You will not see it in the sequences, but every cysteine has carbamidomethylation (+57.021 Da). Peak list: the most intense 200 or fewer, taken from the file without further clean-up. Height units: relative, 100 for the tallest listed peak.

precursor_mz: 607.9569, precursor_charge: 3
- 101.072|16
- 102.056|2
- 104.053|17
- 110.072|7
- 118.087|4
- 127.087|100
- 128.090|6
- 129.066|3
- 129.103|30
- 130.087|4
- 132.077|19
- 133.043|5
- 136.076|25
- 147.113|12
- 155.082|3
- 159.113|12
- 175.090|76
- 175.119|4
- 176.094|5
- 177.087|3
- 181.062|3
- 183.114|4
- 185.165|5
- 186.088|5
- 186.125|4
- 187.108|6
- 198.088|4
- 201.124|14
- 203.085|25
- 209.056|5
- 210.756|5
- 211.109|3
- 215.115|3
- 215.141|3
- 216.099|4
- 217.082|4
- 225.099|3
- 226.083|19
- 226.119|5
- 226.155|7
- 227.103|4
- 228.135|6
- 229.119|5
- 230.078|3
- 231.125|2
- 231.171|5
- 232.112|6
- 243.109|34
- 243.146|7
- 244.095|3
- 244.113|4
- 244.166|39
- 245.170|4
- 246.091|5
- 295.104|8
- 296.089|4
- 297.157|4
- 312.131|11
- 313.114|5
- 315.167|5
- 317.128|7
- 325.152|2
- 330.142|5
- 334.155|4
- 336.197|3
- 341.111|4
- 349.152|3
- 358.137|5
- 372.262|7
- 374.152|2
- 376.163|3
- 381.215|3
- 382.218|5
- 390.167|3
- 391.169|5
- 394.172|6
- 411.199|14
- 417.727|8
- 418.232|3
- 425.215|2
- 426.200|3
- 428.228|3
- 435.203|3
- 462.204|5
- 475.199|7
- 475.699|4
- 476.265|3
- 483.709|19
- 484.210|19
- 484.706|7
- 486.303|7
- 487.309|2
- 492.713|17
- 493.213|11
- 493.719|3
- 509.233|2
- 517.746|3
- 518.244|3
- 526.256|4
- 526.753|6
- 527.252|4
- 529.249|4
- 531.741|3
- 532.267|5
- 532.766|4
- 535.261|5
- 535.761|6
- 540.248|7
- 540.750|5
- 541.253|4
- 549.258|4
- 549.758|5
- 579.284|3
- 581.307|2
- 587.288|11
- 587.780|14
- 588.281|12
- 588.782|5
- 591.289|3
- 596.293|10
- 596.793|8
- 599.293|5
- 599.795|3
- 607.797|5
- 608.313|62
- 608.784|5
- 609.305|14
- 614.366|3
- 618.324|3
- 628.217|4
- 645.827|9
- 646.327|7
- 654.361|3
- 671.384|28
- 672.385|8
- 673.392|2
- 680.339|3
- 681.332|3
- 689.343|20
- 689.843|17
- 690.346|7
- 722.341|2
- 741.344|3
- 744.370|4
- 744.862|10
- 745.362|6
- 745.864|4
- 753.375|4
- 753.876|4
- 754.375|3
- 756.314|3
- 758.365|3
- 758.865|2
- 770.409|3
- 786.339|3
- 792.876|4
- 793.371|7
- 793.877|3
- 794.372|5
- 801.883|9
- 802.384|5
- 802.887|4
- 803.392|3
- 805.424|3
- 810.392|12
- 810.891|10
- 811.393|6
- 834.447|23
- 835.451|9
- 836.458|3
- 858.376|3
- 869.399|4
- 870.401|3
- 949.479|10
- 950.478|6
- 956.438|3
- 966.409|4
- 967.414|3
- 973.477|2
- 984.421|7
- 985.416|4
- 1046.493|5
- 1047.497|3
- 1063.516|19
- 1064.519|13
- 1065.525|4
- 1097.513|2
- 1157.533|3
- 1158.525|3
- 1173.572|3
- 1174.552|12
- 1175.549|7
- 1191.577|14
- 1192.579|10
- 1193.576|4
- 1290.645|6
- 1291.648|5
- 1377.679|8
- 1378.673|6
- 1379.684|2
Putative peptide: AMNQSVQNDYGQNKPK (firm)
Molecular formula: C75H120N24O27S | Precursor error: +0.7 ppm | Bonds covered: 14 of 15 | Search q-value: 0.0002 | From protein: Tetraspanin (LOC116305692, A0A6P8IWL4) | Neutral mass: 1820.849 Da | Stretches of unproven order: A1-M2
Annotation:
m/z 101.072: Q immonium
m/z 104.053: M immonium
m/z 129.103: y1-H2O
m/z 130.087: y1-NH3
m/z 136.076: Y immonium
m/z 147.113: y1
m/z 159.113: SV-CO internal
m/z 175.090: a2
m/z 176.094: a2 iso1
m/z 186.088: GQ internal
m/z 187.108: SV internal
m/z 198.088: QS-H2O internal
m/z 203.085: b2
m/z 215.115: NQ-CO internal
m/z 216.099: QS internal
m/z 226.155: y2-H2O
m/z 228.135: VQ internal
m/z 230.078: ND internal
m/z 243.109: NQ internal
m/z 243.146: NK internal
m/z 244.113: NQ internal iso1
m/z 244.166: y2
m/z 245.170: y2 iso1
m/z 246.091: MN internal
m/z 297.157: QSV-H2O internal
m/z 312.131: NQS-H2O internal
m/z 315.167: QSV internal
m/z 317.128: b3
m/z 330.142: NQS internal
m/z 336.197: y6²⁺
m/z 349.152: YGQ internal
m/z 358.137: QND internal
m/z 372.262: y3
m/z 374.152: MNQ internal
m/z 417.727: y7²⁺
m/z 418.232: y7²⁺ iso1
m/z 428.228: GQNK internal
m/z 486.303: y4
m/z 487.309: y4 iso1
m/z 532.267: y9²⁺
m/z 532.766: y9²⁺ iso1
m/z 587.288: y10-H2O²⁺
m/z 587.780: y10-NH3²⁺
m/z 588.281: y10-NH3²⁺ iso1
m/z 588.782: y10-NH3²⁺ iso2
m/z 596.293: y10²⁺
m/z 596.793: y10²⁺ iso1
m/z 614.366: y5
m/z 645.827: y11²⁺
m/z 646.327: y11²⁺ iso1
m/z 654.361: y6-NH3
m/z 671.384: y6
m/z 672.385: y6 iso1
m/z 673.392: y6 iso2
m/z 680.339: y12-H2O²⁺
m/z 689.343: y12²⁺
m/z 689.843: y12²⁺ iso1
m/z 690.346: y12²⁺ iso2
m/z 744.370: y13-H2O²⁺
m/z 744.862: y13-NH3²⁺
m/z 745.362: y13-NH3²⁺ iso1
m/z 745.864: y13-NH3²⁺ iso2
m/z 753.375: y13²⁺
m/z 753.876: y13²⁺ iso1
m/z 754.375: y13²⁺ iso2
m/z 801.883: y14-NH3²⁺
m/z 802.384: y14-NH3²⁺ iso1
m/z 802.887: y14-NH3²⁺ iso2
m/z 803.392: y14-NH3²⁺ iso3
m/z 810.392: y14²⁺
m/z 810.891: y14²⁺ iso1
m/z 811.393: y14²⁺ iso2
m/z 834.447: y7
m/z 835.451: y7 iso1
m/z 836.458: y7 iso2
m/z 949.479: y8
m/z 950.478: y8 iso1
m/z 1046.493: y9-NH3
m/z 1047.497: y9-NH3 iso1
m/z 1063.516: y9
m/z 1064.519: y9 iso1
m/z 1065.525: y9 iso2
m/z 1173.572: y10-H2O
m/z 1174.552: y10-NH3
m/z 1175.549: y10-NH3 iso1
m/z 1191.577: y10
m/z 1192.579: y10 iso1
m/z 1193.576: y10 iso2
m/z 1290.645: y11
m/z 1291.648: y11 iso1
m/z 1377.679: y12
m/z 1378.673: y12 iso1
m/z 1379.684: y12 iso2

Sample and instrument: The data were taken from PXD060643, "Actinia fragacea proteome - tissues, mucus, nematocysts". Organism of origin: Actinia fragacea. Experimental condition: extract: SDT buffer protein extract, trypsin digest. Cleavage enzyme: trypsin. Instrument = Q Exactive HF; fragmentation = HCD.